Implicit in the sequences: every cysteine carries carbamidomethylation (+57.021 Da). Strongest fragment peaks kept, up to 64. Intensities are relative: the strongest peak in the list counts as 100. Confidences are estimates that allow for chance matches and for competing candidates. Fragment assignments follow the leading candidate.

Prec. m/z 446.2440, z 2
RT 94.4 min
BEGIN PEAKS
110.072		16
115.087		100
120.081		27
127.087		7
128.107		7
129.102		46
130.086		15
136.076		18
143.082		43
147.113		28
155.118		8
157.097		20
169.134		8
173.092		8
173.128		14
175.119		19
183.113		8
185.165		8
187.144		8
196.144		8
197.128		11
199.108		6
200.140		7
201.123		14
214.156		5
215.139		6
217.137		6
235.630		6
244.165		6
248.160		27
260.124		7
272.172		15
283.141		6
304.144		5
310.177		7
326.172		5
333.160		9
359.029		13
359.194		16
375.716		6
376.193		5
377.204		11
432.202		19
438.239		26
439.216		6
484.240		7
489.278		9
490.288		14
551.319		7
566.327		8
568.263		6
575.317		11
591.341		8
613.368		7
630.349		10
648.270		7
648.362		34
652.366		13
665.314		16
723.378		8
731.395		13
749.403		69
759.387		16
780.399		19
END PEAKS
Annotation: y(1) at 147.113, y(2) at 248.160, y(3) at 377.204, y(4) at 490.288, y(5) at 591.341, y(6) at 648.362, y(7) at 749.403, b(1) at 143.082, y(1)-H2O at 129.102, y(1)-NH3 at 130.086, y(3)-H2O at 359.194, y(6)-H2O at 630.349, y(7)-H2O at 731.395, b(3)-H2O at 283.141, a(1) at 115.087, internal TL-CO at 187.144, internal TL-H2O at 197.128, internal TL at 215.139, internal TGT at 260.124
Candidate: (+43.01)-VTGTLETK
Certainty: near certain, 99%
Modified residues: carbamylation on the N-terminus
Elemental formula: C37H66N10O15
Backbone bonds with an ion: 7 of 7
Source protein: Non-selective voltage-gated ion channel VDAC2 (VDAC2, P45880)
Location: 65-72
Protein's organism: Homo sapiens
Neutral mass: 890.473 Da

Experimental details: Organism: Homo sapiens. Experimental condition: material: cell line; strain: KURAMOCHI. The proteins had been digested by trypsin. Fragmentation method: HCD.